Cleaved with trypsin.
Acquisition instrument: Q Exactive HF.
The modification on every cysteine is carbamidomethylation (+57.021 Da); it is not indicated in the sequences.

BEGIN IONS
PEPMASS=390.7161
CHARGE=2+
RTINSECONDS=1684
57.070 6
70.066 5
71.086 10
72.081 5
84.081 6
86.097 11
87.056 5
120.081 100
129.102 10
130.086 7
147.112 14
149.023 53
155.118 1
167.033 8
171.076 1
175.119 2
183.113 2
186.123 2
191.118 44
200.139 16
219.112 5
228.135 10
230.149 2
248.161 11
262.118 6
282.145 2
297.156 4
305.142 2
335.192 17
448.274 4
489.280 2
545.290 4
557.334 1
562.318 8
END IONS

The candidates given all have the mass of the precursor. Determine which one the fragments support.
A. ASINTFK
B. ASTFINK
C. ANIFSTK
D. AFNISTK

(D)

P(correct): 99%
Ions assigned:
84.08: imm. K-NH3
86.10: imm. L/I
87.06: imm. N
120.08: imm. F
129.10: y1-H2O
130.09: y1-NH3
147.11: y1
191.12: a2
200.14: internal-NI-CO
219.11: b2
228.14: internal-NI
230.15: y2-H2O
248.16: y2
262.12: internal-FN
335.19: y3
448.27: y4
545.29: y5-NH3
562.32: y5